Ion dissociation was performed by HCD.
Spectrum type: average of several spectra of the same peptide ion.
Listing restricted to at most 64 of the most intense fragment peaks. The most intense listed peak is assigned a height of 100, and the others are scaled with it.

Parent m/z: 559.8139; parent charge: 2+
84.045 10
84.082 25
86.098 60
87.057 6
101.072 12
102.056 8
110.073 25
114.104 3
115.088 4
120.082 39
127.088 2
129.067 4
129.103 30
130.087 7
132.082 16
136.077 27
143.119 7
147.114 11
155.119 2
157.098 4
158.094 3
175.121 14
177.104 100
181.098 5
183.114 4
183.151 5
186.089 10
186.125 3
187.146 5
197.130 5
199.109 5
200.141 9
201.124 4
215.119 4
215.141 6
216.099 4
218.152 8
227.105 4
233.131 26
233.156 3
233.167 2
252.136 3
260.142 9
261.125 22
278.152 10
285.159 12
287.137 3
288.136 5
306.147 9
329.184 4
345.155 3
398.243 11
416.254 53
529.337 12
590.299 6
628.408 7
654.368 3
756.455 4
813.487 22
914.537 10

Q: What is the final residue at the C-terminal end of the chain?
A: K, that is, lysine.

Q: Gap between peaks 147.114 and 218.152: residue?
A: A gap of 71.038 fits alanine (A), residue mass 71.037.

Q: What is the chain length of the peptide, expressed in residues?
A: 10 amino acid residues.

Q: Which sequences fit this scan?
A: (+57.02)-FTGQVLPTAK, probability 99%

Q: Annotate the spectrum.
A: {"84.045": "Imm-Q-NH3", "84.082": "Imm-K-NH3", "86.098": "Imm-L/I", "101.072": "Imm-Q", "120.082": "Imm-F", "129.103": "y1-H2O", "130.087": "y1-NH3", "147.114": "y1", "158.094": "internal-GQ-CO", "177.104": "a1", "181.098": "internal-PT-H2O", "186.089": "internal-GQ", "199.109": "internal-PT", "200.141": "y2-H2O", "201.124": "y2-NH3", "218.152": "y2", "278.152": "a2", "285.159": "internal-GQV", "287.137": "internal-TGQ", "288.136": "b2-H2O", "306.147": "b2", "345.155": "b3-H2O", "398.243": "y4-H2O", "416.254": "y4", "529.337": "y5", "590.299": "b5", "628.408": "y6", "813.487": "y8", "914.537": "y9"}

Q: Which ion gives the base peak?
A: Peak m/z 177.104 -> a1: the first residue (F), charge 1+, minus CO.

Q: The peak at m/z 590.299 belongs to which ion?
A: Peak at m/z 590.299, assigned b5: the first 5 residues (FTGQV), charge 1+.

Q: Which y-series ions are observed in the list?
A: y1, y2, y4, y5, y6, y8 and y9.